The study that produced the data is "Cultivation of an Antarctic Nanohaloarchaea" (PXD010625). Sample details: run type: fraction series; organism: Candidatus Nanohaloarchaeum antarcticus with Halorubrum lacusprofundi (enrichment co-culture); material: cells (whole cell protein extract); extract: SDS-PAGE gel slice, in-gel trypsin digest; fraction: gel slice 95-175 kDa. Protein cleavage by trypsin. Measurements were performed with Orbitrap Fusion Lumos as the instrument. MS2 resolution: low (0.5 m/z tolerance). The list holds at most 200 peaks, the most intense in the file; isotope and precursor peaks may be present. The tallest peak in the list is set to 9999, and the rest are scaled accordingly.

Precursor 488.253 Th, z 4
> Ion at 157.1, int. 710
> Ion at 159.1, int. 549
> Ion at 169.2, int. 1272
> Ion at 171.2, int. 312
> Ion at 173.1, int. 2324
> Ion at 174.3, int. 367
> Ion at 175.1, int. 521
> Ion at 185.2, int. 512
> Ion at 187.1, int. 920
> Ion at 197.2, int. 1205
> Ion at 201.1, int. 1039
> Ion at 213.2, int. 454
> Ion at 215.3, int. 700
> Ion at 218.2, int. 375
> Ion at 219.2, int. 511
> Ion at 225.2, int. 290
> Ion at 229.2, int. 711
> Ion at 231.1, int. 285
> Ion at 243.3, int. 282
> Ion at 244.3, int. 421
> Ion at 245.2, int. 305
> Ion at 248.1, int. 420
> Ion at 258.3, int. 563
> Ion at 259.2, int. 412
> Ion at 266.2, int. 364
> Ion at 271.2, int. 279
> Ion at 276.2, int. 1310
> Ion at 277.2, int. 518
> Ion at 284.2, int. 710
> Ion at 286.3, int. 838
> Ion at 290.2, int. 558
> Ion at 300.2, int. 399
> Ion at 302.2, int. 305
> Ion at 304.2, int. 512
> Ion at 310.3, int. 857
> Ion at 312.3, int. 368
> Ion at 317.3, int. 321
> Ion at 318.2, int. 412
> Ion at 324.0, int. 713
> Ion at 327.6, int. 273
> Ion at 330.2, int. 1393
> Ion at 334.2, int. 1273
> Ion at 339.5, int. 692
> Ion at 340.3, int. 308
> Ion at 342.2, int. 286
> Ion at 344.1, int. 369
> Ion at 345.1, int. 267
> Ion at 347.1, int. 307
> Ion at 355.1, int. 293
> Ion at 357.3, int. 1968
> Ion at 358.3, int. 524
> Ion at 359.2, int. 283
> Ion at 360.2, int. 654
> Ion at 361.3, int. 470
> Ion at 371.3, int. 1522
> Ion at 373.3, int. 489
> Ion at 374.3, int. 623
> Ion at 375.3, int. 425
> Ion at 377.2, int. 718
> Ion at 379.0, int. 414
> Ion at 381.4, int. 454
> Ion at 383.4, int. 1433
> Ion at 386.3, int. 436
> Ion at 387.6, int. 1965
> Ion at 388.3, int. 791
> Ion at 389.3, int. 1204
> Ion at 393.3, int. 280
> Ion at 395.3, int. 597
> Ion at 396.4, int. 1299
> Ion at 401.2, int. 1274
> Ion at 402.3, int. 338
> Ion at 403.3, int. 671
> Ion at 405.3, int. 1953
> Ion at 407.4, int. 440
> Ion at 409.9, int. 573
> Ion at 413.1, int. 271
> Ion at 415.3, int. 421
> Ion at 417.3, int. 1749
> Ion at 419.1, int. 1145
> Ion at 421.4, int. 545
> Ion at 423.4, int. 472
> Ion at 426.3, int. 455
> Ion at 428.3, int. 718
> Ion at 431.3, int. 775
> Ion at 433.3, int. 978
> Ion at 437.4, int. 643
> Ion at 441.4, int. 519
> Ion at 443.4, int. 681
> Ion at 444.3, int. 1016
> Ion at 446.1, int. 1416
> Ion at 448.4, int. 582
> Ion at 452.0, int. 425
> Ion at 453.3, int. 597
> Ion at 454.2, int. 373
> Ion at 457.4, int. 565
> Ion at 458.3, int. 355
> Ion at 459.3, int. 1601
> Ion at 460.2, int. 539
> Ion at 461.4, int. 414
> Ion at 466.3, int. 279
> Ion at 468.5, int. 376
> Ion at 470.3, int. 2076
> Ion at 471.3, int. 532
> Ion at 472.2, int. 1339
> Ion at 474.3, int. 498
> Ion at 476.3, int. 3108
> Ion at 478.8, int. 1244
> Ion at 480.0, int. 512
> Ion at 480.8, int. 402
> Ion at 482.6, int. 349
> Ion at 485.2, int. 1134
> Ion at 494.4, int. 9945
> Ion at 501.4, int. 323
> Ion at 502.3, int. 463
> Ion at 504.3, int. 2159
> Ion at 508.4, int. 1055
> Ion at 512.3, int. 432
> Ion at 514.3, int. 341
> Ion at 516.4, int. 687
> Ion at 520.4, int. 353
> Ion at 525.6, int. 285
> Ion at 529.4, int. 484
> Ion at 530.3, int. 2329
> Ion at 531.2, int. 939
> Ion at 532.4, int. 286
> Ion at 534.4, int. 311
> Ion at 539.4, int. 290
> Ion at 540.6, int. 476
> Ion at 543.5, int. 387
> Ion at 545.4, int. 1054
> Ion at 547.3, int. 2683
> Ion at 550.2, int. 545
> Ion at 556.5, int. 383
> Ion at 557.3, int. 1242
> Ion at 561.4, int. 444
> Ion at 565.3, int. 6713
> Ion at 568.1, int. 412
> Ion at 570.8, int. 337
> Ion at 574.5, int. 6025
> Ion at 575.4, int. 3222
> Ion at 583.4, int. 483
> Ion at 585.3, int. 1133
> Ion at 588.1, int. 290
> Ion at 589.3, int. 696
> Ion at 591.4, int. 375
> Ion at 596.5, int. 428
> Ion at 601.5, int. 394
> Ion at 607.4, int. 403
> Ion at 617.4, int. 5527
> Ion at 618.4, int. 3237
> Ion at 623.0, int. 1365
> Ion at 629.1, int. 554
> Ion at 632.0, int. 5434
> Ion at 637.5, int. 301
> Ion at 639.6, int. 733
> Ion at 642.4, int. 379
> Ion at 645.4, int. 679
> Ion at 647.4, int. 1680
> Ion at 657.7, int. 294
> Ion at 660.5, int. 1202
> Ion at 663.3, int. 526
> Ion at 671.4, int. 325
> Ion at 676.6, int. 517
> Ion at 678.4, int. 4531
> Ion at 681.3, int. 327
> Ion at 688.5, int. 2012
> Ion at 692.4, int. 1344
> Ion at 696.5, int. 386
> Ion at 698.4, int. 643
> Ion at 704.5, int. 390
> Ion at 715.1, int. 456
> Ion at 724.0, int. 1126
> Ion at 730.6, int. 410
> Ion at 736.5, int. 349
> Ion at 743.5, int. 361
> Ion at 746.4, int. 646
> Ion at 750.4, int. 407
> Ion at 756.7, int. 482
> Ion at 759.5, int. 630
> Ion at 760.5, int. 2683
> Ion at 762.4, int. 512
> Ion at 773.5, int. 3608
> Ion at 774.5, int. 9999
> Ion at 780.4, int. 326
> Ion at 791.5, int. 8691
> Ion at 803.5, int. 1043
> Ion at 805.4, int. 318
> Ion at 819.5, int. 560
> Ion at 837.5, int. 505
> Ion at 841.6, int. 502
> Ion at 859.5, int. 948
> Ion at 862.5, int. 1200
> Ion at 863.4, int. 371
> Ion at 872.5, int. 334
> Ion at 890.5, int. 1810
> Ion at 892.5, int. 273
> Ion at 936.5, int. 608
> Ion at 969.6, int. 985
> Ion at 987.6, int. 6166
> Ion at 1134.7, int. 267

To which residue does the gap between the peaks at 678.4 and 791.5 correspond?
Observed 113.1, residue mass 113.1, matched to leucine or isoleucine (L/I).

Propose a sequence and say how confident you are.
VGEFAALDC(+57.02)PVLIGHSHK - very high, 99%

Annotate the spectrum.
284.2 is y2, 286.3 is b3, 330.2 is y9^3, 371.3 is y3, 396.4 is y7^2, 405.3 is a4, 433.3 is b4, 446.1 is y8^2, 476.3 is a5, 494.4 is y9^2, 504.3 is b5, 508.4 is y4, 547.3 is y5-H2O or a6, 557.3 is b6-H2O, 565.3 is y5, 574.5 is y10^2, 623.0 is y11-H2O^2, 632.0 is y11^2, 660.5 is a7 or y6-H2O, 678.4 is y6, 688.5 is y12^2 or b7, 724.0 is y13^2, 773.5 is y7-H2O, 774.5 is y7-NH3, 791.5 is y7, 803.5 is b8, 890.5 is y8, 969.6 is y9-H2O, 987.6 is y9

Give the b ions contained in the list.
b3, b4, b5 and b8.

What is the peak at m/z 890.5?
Ion: y8. m/z: 890.5. Corresponds to the last 8 residues (VLIGHSHK), charge 1+.

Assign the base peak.
m/z 774.5 is assigned as y7-NH3, that is, the last 7 residues (LIGHSHK), charge 1+ after loss of ammonia.